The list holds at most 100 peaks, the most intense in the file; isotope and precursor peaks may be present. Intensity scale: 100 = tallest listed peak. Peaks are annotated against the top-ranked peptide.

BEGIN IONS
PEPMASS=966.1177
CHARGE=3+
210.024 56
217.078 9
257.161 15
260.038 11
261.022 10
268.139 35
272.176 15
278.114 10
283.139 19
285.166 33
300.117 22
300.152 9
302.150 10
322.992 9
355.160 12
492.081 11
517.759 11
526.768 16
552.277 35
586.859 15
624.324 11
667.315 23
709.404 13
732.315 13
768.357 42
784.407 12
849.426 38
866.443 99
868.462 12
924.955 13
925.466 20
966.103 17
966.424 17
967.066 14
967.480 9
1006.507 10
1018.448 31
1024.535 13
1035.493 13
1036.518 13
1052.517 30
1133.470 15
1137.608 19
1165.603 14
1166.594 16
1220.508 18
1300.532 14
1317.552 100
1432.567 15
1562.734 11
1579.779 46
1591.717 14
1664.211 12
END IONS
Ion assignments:
- 552.277: y4
- 667.315: y5 +N[Deamidated]
- 768.357: y6 +T
- 1018.448: y8 +SY
- 1133.470: y9 +D
- 1220.508: y10 +S
- 1317.552: y11 +P
- 1432.567: y12 +D
- 285.166: b2 +QR
- 624.324: b6
- 866.443: b8 +LE
- 1052.517: b9 +W
- 526.768: b9^2
- 1165.603: b10 +I
- 1579.779: b14
- 257.161: y2-H2O
- 1300.532: y11-NH3
- 268.139: b2-NH3
- 849.426: b8-NH3
- 1035.493: b9-NH3
- 517.759: b9-H2O^2
- 1562.734: b14-NH3
- 1024.535: a9
- 1137.608: a10
- 278.114: internal-YN
- 283.139: internal-PGQ
- 300.117: internal-DPS
- 300.152: internal-GLE
Likeliest peptide: QRPGQGLEWIGEIDPSDSYTN[Deamidated]YNQK
Match probability: 95%
Modifications: deamidation on N21
Formula: C126H186N34O45
Monoisotopic mass: 2895.3311 Da
Error: +0.0 ppm
Intensity explained: 68%
Bond coverage: 13 of 24
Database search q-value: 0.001
Measured neutral mass: 2895.331 Da

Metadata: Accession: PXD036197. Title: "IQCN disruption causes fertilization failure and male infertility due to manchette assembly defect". The specimen is from Mus musculus. The enzyme used for digestion was trypsin. For these measurements the instrument was Q Exactive HF. Fragments with a clear isotope pattern were recalculated as singly charged ions.